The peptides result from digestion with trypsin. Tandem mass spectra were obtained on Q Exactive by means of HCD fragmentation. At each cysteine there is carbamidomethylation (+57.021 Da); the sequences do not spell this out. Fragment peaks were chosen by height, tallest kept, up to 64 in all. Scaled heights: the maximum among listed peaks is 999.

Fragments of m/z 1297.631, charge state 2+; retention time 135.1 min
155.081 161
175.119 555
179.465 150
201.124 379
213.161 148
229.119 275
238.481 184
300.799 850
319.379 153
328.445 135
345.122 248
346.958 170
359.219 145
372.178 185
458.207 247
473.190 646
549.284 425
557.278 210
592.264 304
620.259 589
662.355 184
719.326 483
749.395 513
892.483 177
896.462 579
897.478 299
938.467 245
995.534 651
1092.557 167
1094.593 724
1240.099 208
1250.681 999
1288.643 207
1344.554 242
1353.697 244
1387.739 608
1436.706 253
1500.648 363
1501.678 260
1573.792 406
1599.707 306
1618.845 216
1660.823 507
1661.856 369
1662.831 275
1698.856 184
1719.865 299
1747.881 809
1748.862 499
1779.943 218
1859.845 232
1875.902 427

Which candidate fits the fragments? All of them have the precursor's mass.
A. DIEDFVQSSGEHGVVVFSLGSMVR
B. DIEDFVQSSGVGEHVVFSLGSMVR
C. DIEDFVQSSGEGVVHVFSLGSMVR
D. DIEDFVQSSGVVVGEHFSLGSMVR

Option A, DIEDFVQSSGEHGVVVFSLGSMVR. Matching b and y ions: 22 for A, 19 for B, 18 for C and 15 for D.

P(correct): 0.99
Assigned peaks: 175.119 y1 | 201.124 a2 | 229.119 b2 | 473.190 b4 | 549.284 y5 | 620.259 b5 | 662.355 y6 | 719.326 b6 | 749.395 y7 | 896.462 y8 | 938.467 y18++ | 995.534 y9 | 1094.593 y10 | 1240.099 y23++ | 1250.681 y12 | 1288.643 precursor-H2O++ | 1344.554 b12 | 1387.739 y13 | 1500.648 b14 | 1573.792 y15 | 1599.707 b15 | 1660.823 y16 | 1747.881 y17 | 1875.902 y18